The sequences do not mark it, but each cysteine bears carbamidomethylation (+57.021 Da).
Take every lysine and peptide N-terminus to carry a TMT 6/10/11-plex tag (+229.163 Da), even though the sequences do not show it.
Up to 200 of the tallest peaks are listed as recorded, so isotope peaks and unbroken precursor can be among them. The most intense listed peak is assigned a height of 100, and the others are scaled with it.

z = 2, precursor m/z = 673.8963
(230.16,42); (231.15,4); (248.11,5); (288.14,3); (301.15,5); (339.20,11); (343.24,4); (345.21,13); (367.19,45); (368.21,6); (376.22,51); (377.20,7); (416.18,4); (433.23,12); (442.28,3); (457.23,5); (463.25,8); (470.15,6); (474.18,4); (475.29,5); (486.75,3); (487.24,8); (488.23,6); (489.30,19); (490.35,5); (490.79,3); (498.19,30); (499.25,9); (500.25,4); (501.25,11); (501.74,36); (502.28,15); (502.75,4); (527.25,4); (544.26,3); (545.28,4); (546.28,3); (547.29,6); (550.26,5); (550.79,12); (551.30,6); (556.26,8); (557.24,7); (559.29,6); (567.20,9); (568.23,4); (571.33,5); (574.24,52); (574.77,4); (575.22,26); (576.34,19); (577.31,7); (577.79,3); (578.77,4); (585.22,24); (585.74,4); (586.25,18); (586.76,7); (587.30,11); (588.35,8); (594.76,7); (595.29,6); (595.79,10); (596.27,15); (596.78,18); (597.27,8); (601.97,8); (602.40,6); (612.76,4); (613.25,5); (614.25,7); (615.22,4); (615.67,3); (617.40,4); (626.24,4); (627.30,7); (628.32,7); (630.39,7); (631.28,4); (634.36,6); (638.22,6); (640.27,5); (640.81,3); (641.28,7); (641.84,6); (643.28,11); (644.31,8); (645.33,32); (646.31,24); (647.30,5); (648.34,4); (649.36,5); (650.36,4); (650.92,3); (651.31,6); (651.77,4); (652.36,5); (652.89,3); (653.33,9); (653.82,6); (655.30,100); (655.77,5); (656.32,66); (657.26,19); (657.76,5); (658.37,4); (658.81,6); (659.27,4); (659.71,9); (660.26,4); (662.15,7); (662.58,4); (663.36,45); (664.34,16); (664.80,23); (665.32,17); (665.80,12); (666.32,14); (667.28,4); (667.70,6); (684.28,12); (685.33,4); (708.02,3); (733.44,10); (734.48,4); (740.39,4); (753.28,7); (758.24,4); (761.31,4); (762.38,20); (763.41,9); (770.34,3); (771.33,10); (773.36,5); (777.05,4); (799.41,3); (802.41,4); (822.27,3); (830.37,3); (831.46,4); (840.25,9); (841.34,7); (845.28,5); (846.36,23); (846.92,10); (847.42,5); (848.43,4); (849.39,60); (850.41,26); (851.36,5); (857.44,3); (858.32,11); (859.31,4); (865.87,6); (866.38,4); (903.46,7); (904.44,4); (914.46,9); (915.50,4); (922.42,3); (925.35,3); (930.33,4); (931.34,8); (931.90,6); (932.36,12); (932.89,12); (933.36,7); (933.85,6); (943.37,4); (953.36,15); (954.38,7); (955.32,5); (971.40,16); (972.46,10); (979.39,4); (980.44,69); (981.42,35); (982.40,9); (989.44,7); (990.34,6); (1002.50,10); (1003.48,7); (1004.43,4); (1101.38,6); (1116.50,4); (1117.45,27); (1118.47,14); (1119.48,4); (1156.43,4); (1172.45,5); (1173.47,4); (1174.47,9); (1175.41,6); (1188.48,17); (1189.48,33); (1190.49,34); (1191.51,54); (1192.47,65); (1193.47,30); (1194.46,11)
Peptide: HMSVSSIK
Conf.: confident
Modifications: only the fixed ones | Calculated monoisotopic mass: 1345.7794 Da | Precursor mass error: -1.0 ppm | Backbone bonds with an ion: 7 of 7 | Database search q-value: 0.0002 | Organism: Homo sapiens | Observed mass: 1345.778 Da | Residues the ladder does not order: none
Labelled peaks: a1 = 339.20, b1 = 367.19, b1 isotope = 368.21, y1 = 376.22, y1 isotope = 377.20, y2 = 489.30, y2 isotope = 490.35, b2 = 498.19, b2 isotope = 499.25, b3-H2O = 567.20, b3-H2O isotope = 568.23, y3 = 576.34, y3 isotope = 577.31, b3 = 585.22, y4 = 663.36, y4 isotope = 664.34, prec-H2O++ = 664.80, b4 = 684.28, b4 isotope = 685.33, b5-H2O = 753.28, y5 = 762.38, y5 isotope = 763.41, b5 = 771.33, y6-H2O = 831.46, y6 = 849.39, y6 isotope = 850.41, b6 = 858.32, b6 isotope = 859.31, b7-H2O = 953.36, b7-H2O isotope = 954.38, b7 = 971.40, b7 isotope = 972.46, y7 = 980.44, y7 isotope = 981.42

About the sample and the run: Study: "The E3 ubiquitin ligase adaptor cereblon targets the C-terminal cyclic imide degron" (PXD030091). Species in the dataset: Homo sapiens and Bos taurus. Recorded for this sample: strain: MM.1S; material: cells. Enzyme: trypsin. The fragmentation method was CID, and the measurements were made on Orbitrap Fusion Lumos. Expect fragment mass errors of up to 0.5 m/z.